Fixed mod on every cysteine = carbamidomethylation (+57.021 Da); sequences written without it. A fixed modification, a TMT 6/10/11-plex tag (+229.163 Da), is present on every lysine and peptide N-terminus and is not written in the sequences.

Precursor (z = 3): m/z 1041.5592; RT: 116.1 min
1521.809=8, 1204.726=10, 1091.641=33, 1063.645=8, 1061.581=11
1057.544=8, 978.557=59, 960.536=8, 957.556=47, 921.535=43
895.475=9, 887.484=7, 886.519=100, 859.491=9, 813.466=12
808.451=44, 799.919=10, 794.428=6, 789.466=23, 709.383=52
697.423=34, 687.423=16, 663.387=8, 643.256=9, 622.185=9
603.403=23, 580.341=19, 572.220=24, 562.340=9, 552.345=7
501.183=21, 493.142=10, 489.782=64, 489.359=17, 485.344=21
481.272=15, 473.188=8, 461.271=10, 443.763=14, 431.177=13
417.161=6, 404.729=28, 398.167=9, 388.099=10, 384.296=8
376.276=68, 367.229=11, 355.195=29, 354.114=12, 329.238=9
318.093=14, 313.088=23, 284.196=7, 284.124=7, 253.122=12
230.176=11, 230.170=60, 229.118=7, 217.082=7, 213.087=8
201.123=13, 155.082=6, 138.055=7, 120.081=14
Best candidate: HNVEVLGILSDDVETDTVAPGENLK
Estimated confidence: almost certain
PTMs: only the fixed ones
Mass error: +0.3 ppm
Source protein: Eukaryotic peptide chain release factor GTP-binding subunit ERF3A (GSPT1, P15170)
Position in protein: 339-363
Species: Homo sapiens
Precursor neutral mass: 3121.656 Da
Residues the ladder does not order: S10-D12, V13-V18, G21-E22
Peak assignments:
886.52	y6
376.28	y1
489.78	b7^2+
230.17	intact tag
978.56	b7
709.38	b4
957.56	y7
808.45	b5
921.54	b6
1091.64	b8
355.20	b4^2+
404.73	b5^2+
603.40	y3
789.47	y5
580.34	b3
489.36	y2
481.27	b2
443.76	y6^2+
318.09	int(SDD)
201.12	int(LS)
431.18	int(LSDD)
367.23	b1
1204.73	b9
461.27	b6^2+
398.17	int(PGEN)
1063.65	a8
1521.81	b12
552.35	a3
217.08	int(TD)
284.12	int(PGE)
284.20	int(LGI)
229.12	int(VE)
417.16	int(SDDV)
155.08	int(PG)

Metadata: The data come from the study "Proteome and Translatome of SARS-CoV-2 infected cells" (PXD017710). The sample material stems from Homo sapiens. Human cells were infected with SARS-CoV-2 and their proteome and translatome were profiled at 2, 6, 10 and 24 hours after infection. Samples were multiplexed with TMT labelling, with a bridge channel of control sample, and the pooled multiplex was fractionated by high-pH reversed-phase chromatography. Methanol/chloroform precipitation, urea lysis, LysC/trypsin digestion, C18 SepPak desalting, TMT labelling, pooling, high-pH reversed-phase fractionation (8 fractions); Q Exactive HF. Experimental condition: run type: fraction series; material: cells; fraction: 2. Proteins were proteolysed with trypsin. Instrument = Q Exactive HF; fragmentation = HCD.